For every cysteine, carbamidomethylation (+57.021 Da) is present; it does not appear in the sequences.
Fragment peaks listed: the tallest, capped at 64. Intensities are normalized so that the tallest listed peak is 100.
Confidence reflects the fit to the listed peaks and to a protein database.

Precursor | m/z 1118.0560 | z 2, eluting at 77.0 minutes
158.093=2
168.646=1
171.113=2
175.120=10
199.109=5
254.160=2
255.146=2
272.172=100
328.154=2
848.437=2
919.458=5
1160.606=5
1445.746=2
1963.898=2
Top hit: TPEKDGYNAVQIAYGQIDPR [highly likely]
Calculated mass: 2234.0968 Da | Precursor mass error: +0.3 ppm | Matched intensity: 96% | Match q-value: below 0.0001 | Neutral mass: 2234.097 Da | Order not shown by the fragments: T1-P2, K4-V10, Q11-I12, Y14-D18
Interpreted peaks:
158.093=2 <y1-NH3>
168.646=1 <unassigned>
171.113=2 <a2>
175.120=10 <y1>
199.109=5 <b2>
254.160=2 <y2-H2O>
255.146=2 <y2-NH3>
272.172=100 <y2>
328.154=2 <b3>
848.437=2 <y7>
919.458=5 <y8>
1160.606=5 <y10>
1445.746=2 <unassigned>
1963.898=2 <unassigned>

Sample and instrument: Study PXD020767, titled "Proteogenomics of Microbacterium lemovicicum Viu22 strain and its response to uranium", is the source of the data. Species of origin: Microbacterium sp. LEw-1055. Conditions of this sample: strain: Viu22. Proteins were subjected to digestion with trypsin. Acquired on Q Exactive HF.